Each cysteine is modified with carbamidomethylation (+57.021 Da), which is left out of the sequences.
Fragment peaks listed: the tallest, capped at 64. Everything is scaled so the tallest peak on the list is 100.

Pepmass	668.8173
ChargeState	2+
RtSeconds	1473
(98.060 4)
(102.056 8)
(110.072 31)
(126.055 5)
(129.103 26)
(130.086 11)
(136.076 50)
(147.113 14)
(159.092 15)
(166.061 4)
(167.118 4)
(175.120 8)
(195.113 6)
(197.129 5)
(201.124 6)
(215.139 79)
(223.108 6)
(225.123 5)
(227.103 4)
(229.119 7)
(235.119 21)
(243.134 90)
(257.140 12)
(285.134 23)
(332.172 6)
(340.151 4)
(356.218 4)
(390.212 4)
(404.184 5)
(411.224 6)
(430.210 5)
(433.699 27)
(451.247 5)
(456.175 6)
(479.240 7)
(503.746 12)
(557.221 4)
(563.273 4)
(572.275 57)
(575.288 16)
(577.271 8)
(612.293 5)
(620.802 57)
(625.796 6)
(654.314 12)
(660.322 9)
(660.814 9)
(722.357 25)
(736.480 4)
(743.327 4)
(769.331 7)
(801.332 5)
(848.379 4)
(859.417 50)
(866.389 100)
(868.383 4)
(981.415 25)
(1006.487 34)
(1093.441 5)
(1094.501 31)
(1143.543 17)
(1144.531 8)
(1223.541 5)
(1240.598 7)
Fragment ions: {"y1": 147.113, "y3": 411.224, "y5": 654.314, "y6": 769.331, "y7": 866.389, "y7++": 433.699, "y8": 981.415, "y9": 1094.501, "y10": 1223.541, "b2": 243.134, "b3": 356.218, "y1-H2O": 129.103, "y1-NH3": 130.086, "y7-H2O": 848.379, "b2-H2O": 225.123, "a2": 215.139, "int. LD-CO": 201.124, "int. LD": 229.119, "int. PDNE": 456.175, "int. PDNET": 557.221, "immonium E": 102.056, "immonium Y": 136.076}
Call: LELDPDNETYK
Chance of being right: 99%
Modified residues: none | Monoisotopic mass: 1335.6194 Da | Precursor mass error: +0.5 ppm | Protein match: Small glutamine-rich tetratricopeptide repeat-containing protein alpha (SGTA, O43765) | Protein's organism: Homo sapiens | Measured neutral mass: 1335.620 Da | Order taken from the database: N7-E8, T9-Y10

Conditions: Biological source: Homo sapiens. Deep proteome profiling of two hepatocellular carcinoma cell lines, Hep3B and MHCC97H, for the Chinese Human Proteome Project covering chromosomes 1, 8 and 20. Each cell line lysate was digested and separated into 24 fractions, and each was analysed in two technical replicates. Conditions of this sample: run type: fraction series; strain: Hep3B; material: cells; health: hepatocellular carcinoma; method: Q Exactive, data-dependent LC-MS/MS; fraction: fraction 17. Fragment ions were generated by HCD.